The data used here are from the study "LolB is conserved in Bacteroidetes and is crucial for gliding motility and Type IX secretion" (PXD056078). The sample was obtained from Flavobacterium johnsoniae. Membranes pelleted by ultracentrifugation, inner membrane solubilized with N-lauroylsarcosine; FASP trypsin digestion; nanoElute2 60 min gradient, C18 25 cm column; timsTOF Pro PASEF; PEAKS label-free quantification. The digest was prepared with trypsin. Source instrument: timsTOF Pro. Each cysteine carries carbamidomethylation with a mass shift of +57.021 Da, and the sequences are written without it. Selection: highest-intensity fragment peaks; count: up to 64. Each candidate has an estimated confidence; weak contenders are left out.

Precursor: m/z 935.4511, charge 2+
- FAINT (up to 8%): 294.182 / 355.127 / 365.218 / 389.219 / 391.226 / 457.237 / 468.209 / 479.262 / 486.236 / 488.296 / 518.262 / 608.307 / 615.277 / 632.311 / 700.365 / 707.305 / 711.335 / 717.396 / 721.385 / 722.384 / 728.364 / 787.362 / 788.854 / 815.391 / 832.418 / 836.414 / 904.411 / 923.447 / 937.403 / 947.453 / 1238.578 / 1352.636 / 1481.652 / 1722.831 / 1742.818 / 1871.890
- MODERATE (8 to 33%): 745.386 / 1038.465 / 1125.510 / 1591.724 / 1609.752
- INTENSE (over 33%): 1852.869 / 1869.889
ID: FIQENLSDSDIENAFK (very strong, 99%)
Theoretical neutral mass: 1868.8792 Da
Error: +4.5 ppm
Intensity explained: 80%
From protein: Calcineurin-like phosphoesterase (SAMN05444388_102505, A0A1M5JGP1)
Location: 712-727
Precursor neutral mass: 1868.888 Da
Residues the ladder does not order: F15-K16
Fragment matches:
294.182,y2
365.218,y3
389.219,b3
479.262,y4
518.262,b4
608.307,y5
615.277,b5-NH3
632.311,b5
717.396,a6
721.385,y6
728.364,b6-NH3
745.386,b6
815.391,b7-NH3
832.418,b7
836.414,y7
923.447,y8
947.453,b8
1038.465,y9
1125.510,y10
1238.578,y11
1352.636,y12
1481.652,y13
1591.724,y14-H2O
1609.752,y14
1722.831,y15
1869.889,parent